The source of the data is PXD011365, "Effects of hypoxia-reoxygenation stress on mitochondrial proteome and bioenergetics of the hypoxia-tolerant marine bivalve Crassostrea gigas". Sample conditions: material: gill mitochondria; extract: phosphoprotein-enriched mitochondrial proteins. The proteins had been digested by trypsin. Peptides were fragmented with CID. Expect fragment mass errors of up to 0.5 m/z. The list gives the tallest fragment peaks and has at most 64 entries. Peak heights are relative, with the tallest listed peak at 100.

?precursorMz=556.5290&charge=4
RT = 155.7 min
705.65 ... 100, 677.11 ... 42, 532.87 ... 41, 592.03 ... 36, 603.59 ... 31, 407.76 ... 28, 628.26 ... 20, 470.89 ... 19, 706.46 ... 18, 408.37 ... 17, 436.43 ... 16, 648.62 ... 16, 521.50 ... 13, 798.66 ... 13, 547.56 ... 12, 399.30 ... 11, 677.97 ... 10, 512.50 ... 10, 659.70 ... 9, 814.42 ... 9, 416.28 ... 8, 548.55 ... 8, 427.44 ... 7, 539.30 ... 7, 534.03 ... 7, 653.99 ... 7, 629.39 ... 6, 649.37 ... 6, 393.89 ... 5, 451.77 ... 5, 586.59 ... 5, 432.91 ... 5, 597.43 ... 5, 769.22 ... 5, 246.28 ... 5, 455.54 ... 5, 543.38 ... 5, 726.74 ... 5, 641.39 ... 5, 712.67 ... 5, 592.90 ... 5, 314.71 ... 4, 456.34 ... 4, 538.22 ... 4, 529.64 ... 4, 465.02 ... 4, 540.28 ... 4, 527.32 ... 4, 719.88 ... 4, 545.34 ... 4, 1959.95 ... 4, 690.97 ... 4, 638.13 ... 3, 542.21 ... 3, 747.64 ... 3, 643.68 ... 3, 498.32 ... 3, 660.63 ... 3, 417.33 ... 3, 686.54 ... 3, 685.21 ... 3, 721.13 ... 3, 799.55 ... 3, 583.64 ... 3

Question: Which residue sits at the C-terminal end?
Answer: Residue: lysine (K).

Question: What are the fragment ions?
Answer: 246.28 y2, 314.71 b6^2, 399.30 b4-NH3, 407.76 b7^2, 416.28 b4, 417.33 b4 iso1, 432.91 y11^3, 436.43 b8^2, 451.77 y12^3, 470.89 y13^3, 512.50 b10-H2O^2, 521.50 b10^2, 532.87 y14^3, 592.03 y10^2, 603.59 y16^3, 628.26 b6, 629.39 b6 iso1, 648.62 y11^2, 659.70 y18-H2O^3 or y18-NH3^3, 677.11 y12^2, 705.65 y13^2, 798.66 y14^2, 814.42 b7, 1959.95 b18-H2O

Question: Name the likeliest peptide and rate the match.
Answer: TKGEPDWGGLDDLLHDLDVK
Match probability: 99%

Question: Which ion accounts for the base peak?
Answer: The identity of the m/z 705.65 peak is y13^2: the last 13 residues (GGLDDLLHDLDVK), charge 2+.

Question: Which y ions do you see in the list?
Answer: y2, y10, y11, y12, y13, y14 and y16.

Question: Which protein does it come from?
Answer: Integrin alpha-4 (CGI_10023513, K1QIL4), residues 926 to 945.

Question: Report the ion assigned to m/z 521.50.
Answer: At m/z 521.50 the ion is b10^2, which denotes the first 10 residues (TKGEPDWGGL), charge 2+.